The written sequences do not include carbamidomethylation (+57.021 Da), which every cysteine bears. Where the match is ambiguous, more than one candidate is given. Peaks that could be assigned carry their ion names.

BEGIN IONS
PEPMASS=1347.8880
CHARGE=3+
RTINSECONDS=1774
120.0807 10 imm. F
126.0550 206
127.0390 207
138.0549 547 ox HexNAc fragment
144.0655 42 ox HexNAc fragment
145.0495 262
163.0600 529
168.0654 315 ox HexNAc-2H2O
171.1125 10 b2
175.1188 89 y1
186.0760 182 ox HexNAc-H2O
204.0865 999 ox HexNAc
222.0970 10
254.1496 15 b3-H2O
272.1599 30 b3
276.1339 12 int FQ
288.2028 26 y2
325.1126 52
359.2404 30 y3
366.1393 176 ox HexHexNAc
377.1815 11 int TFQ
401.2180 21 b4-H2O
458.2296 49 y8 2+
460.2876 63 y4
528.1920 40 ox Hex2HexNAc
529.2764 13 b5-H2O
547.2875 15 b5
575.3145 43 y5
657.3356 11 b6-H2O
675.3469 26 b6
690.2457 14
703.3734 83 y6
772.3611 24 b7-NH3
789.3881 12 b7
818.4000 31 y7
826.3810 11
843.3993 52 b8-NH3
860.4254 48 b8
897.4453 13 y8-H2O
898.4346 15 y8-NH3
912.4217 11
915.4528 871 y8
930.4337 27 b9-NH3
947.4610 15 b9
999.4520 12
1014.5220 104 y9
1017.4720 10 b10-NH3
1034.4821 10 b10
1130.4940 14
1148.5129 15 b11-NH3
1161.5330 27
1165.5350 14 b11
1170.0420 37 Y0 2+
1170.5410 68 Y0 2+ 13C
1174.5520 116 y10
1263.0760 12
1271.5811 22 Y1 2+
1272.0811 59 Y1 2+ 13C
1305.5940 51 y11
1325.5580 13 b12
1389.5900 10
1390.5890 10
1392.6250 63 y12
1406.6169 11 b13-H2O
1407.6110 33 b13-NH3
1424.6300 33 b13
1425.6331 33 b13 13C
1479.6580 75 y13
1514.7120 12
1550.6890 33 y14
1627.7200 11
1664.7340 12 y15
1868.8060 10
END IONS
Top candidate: GLTFQQN(+1702.58)ASSMCVPDQDTAIR, 90%
Formula: C160H261N31O85S2 | Calculated monoisotopic mass: 4040.6495 Da | Mass error: -1.8 ppm | Backbone bonds with an ion: 18 of 20 | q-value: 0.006

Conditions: This sample is of Homo sapiens origin. The study characterises N-glycans occupying variable domain glycosylation sites of B cell receptors from patient-derived follicular lymphoma tumours, with chronic lymphocytic leukemia B cell clones as comparators. Immunoglobulins (IgG and IgM BCRs) were separated on gels and bands were digested and analysed by glycopeptide LC-MS; molecular dynamics relates glycan processing to site accessibility. Gel bands reduced (DTT), alkylated (iodoacetamide), in-gel trypsin digestion, optionally followed by endo Glu-C; C18 nanoHPLC (50 cm) coupled to Orbitrap Exploris 480, DDA Top20 HCD with HexNAc oxonium (204.087) triggered stepped-energy MS2. Sample details: material: B cell receptor immunoglobulin (gel band); isotype: IgM. The protease used was trypsin. The mass spectrometer was Orbitrap Exploris 480.